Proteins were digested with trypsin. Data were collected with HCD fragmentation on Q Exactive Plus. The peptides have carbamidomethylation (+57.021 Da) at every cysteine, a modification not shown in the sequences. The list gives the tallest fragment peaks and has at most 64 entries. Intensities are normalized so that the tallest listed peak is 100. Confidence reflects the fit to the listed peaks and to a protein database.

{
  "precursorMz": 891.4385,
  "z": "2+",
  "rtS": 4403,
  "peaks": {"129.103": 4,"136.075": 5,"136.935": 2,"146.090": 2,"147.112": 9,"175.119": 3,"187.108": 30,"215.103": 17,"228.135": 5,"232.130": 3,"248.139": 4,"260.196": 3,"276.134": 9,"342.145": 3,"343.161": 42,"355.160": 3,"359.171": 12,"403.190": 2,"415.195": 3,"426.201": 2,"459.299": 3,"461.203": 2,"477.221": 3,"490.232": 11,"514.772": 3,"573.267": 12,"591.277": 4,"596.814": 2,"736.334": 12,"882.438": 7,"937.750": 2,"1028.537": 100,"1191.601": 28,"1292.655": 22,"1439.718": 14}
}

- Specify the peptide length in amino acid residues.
  The peptide is 15 residues long.

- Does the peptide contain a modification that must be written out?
  The answer is no.

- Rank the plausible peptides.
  {"DVQFTYPEQSQQALK": "99%"}

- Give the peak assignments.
  147.112 -> y1+, 260.196 -> y2+, 1028.537 -> y9+, 514.772 -> y9++, 1191.601 -> y10+, 1292.655 -> y11+, 1439.718 -> y12+, 215.103 -> b2+, 343.161 -> b3+, 490.232 -> b4+, 591.277 -> b5+, 129.103 -> y1-H2O+, 573.267 -> b5-H2O+, 736.334 -> b6-H2O+, 187.108 -> a2+, 882.438 -> prec-H2O++, 228.135 -> int. VQ, 248.139 -> int. QF-CO, 276.134 -> int. QF, 355.160 -> int. PEQ, 415.195 -> int. SQQA, 136.075 -> imm Y

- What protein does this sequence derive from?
  Glutathione/L-cysteine transport system ATP-binding/permease protein CydC (cydC, P23886), residues 343 to 357.

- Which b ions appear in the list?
  b2, b3, b4 and b5.